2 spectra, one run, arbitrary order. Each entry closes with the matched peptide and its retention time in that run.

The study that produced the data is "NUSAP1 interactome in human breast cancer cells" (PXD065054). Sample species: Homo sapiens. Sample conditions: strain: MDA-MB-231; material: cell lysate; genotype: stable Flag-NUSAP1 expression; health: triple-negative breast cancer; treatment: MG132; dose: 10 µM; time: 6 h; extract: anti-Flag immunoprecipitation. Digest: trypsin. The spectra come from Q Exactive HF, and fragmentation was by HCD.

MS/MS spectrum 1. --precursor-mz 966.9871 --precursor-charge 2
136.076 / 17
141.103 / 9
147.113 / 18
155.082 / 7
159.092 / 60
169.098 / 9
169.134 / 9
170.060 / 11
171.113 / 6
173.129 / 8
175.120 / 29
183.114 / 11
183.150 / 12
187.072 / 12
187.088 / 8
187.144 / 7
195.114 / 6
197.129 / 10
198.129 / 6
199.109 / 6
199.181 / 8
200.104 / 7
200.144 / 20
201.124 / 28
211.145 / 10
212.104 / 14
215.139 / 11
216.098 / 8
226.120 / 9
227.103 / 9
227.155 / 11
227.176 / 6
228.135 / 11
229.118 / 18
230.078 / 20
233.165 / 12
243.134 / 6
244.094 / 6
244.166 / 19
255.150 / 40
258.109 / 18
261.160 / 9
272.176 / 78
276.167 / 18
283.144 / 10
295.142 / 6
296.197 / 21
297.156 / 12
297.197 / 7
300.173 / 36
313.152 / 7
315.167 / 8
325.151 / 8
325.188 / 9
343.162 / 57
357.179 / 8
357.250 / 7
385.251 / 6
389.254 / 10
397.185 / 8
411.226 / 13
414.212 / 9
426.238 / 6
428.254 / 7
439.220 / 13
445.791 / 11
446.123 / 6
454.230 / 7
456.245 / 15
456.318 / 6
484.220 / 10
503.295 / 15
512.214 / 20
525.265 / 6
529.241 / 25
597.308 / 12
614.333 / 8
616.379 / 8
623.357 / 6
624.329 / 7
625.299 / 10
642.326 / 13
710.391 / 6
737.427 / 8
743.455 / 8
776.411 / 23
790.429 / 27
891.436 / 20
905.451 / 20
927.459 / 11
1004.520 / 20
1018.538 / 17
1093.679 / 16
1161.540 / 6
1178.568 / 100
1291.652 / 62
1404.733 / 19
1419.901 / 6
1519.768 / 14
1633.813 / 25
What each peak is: {"y1": 175.12, "y2": 276.17, "y3": 389.25, "y4": 503.30, "y5": 616.38, "y6": 790.43, "y7": 905.45, "y8": 1018.54, "y9": 1178.57, "y10": 1291.65, "y11": 1404.73, "y12": 1519.77, "y13": 1633.81, "b2": 300.17, "b3": 414.21, "b4": 529.24, "b5": 642.33, "y9-NH3": 1161.54, "b3-NH3": 397.19, "b4-NH3": 512.21, "b5-NH3": 625.30, "a2": 272.18, "a5": 614.33, "int. IT-CO": 187.14, "int. IT-H2O": 197.13, "int. LL-CO": 199.18, "int. DL-CO": 201.12, "int. IT": 215.14, "int. LL": 227.18, "int. LN": 228.14, "int. DL": 229.12, "int. ND": 230.08, "int. LND": 343.16, "int. LNDL": 456.25, "imm W": 159.09}
ID: WLNDLLC[Carbamidomethyl]LDC[Propionamide]LNITR
ID confidence: fairly confident, 90%
RT: 26.3 min

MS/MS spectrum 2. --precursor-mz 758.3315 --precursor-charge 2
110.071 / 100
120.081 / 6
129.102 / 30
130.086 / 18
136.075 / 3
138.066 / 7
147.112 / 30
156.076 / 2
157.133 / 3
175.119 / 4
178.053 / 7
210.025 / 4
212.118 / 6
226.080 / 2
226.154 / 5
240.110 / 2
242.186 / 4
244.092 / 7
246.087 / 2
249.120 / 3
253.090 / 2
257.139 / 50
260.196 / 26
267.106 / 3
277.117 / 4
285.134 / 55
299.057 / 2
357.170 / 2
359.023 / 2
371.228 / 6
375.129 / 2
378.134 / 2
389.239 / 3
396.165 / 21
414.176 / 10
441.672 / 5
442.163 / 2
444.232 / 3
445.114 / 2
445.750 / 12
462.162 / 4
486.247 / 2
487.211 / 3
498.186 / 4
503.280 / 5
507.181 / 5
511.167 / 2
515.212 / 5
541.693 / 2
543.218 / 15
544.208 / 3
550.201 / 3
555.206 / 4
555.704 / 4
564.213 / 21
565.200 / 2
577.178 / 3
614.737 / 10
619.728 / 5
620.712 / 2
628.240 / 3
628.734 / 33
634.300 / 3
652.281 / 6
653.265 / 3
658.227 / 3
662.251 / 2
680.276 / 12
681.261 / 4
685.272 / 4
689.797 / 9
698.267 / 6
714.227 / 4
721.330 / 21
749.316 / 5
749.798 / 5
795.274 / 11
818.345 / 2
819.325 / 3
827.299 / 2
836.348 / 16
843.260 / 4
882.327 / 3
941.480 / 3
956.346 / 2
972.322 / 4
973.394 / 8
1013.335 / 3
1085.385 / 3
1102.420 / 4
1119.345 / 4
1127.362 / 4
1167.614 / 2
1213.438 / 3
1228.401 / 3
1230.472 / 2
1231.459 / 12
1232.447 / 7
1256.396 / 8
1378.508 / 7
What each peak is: {"y1": 147.11, "y2": 260.20, "y3": 389.24, "y4": 503.28, "y11++": 689.80, "b2": 285.13, "b3": 414.18, "b4": 543.22, "b5": 680.28, "b7": 882.33, "b7++": 441.67, "b9++": 564.21, "b10++": 628.73, "b11++": 685.27, "y1-H2O": 129.10, "y1-NH3": 130.09, "y2-H2O": 242.19, "y3-H2O": 371.23, "b3-H2O": 396.17, "b8-H2O++": 498.19, "b9-H2O++": 555.21, "b9-NH3++": 555.70, "b10-H2O++": 619.73, "a2": 257.14, "a5": 652.28, "parent-H2O++": 749.32, "int. NE-H2O": 226.08, "int. NE": 244.09, "int. FE-CO": 249.12, "int. HN[Deamidated]": 253.09, "int. EH": 267.11, "int. FE": 277.12, "int. MNE": 375.13, "int. SMNE": 462.16, "imm H": 110.07, "imm F": 120.08}
ID: HFEEHN[Deamidated]SMNELK
ID confidence: fairly confident, 90%
RT: 8.2 min